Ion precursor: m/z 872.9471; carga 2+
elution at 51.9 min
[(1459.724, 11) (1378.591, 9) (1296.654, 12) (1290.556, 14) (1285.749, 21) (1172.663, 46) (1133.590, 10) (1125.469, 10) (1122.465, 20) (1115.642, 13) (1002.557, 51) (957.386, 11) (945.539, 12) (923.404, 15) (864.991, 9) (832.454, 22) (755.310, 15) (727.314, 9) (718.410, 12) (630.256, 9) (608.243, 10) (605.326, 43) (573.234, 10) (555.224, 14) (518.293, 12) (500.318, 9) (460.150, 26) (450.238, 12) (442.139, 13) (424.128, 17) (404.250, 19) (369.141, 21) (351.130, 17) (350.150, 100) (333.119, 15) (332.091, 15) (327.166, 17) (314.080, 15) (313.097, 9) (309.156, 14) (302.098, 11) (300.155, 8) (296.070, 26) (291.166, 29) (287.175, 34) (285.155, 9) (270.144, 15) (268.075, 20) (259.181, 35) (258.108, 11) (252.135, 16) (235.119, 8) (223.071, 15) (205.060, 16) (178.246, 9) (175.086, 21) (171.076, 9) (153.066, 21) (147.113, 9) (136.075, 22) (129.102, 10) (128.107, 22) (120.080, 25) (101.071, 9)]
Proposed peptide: [+42.0106]-EC[+57.0215]QLGLGLNISNIGSK
Estimated confidence: leaning, 80%
Close rivals: another sequence or form (doubtful, 20%)
Measured neutral mass: 1743.880 Da
Peak labels:
  101.071 immonium Q
  129.102 y1-H2O
  147.113 y1
  285.155 internal GLN
  291.166 y3
  314.080 b2-H2O
  332.091 b2
  404.250 y4
  442.139 b3-H2O
  460.150 b3
  518.293 y5
  555.224 b4-H2O
  573.234 b4
  605.326 y6
  630.256 b5
  718.410 y7
  832.454 y8
  945.539 y9
  1002.557 y10
  1115.642 y11
  1172.663 y12
  1285.749 y13

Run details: Origin (species): Prevotella intermedia ATCC 25611 = DSM 20706. Digestion of the proteins employed trypsin. MS used: Orbitrap Fusion Lumos.